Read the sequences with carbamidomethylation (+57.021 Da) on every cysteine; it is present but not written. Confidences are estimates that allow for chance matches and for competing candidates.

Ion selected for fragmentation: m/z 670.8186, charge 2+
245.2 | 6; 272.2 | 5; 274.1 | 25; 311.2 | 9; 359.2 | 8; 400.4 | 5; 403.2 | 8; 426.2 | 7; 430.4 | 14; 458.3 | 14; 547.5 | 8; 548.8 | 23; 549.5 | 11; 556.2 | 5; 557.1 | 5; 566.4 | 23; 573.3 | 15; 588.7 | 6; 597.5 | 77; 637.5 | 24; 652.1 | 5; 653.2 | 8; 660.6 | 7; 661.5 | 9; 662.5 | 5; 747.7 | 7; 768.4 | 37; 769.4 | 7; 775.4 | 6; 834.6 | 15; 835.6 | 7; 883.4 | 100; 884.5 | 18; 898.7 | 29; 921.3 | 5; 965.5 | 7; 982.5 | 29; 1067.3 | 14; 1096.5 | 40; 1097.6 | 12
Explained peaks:
y2	274.1
y3	403.2
y4	566.4
y5	637.5
y6	768.4
y7	883.4
y8	982.5
y9	1096.5
y9 2+	548.8
y10 2+	597.5
b2	245.2
b3	359.2
b4	458.3
b5	573.3
b7	775.4
y8-NH3	965.5
b5-NH3	556.2
b8-NH3	921.3
a4	430.4
y6 13C	769.4
y7 13C	884.5
y9 13C	1097.6
Ranked matches:
1. FPNVDMAYEVR - confident, 99%
PTMs: none
Monoisotopic mass: 1339.6231 Da
Mass error: -0.3 ppm
Backbone bonds with an ion: 9 of 10
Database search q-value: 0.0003
Stretches of unproven order: V10-R11

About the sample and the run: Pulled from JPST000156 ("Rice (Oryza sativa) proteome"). Taxon: Oryza sativa. Sample conditions: material: undifferentiated cultured cells; extract: tryptic digest. The peptides result from digestion with trypsin. The instrument in this experiment was LTQ Orbitrap. Fragment tolerance: 0.5 m/z.